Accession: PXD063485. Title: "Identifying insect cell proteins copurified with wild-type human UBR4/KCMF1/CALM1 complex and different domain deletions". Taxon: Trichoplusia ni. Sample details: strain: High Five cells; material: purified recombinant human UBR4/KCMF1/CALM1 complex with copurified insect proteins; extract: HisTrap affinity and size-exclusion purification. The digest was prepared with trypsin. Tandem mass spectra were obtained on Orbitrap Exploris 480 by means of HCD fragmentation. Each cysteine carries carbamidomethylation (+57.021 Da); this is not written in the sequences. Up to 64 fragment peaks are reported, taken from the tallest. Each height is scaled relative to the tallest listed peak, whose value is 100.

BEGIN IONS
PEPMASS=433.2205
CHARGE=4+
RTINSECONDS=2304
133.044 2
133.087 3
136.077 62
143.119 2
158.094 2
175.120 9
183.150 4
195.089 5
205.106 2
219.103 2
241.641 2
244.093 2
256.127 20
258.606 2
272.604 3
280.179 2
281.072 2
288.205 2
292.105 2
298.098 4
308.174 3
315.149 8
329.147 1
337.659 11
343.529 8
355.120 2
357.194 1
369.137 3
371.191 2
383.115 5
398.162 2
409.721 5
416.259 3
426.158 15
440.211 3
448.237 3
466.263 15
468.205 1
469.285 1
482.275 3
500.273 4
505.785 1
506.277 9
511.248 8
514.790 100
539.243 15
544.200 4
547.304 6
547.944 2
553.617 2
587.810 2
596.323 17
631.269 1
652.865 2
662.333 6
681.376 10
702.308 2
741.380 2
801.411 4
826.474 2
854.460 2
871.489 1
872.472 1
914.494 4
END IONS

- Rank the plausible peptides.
  ACHGIYPLRDVCIR
ID confidence: very strong, 99%

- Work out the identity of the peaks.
  133.044  C(cam) immonium
136.077  Y immonium
158.094  y1-NH3
175.120  y1
195.089  int(HG)
288.205  y2
298.098  int(CH)
308.174  int(HGI)
343.529  y8^3
355.120  int(CHG)
369.137  b3
398.162  a4
409.721  y6^2
426.158  b4
448.237  y3
466.263  y7^2
468.205  int(CHGI)
482.275  int(PLRD)
500.273  y12^3
505.785  y8-H2O^2
506.277  y8-NH3^2
511.248  a5
514.790  y8^2
539.243  b5
547.304  y4
553.617  y13^3
587.810  y9-NH3^2
596.323  y9^2
652.865  y10^2
662.333  y5
681.376  y11^2
702.308  b6
741.380  int(PLRDVC)
801.411  y6-NH3
914.494  y7-NH3

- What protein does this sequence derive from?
  Small ribosomal subunit protein eS1 (LOC113498677, A0A7E5W2S7), residues 203 to 216.

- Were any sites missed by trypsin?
  Total missed: 1 (after R9).

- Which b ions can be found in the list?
  b3, b4, b5 and b6.

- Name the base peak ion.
  m/z 514.790 corresponds to y8^2, i.e. the last 8 residues (PLRDVCIR), charge 2+.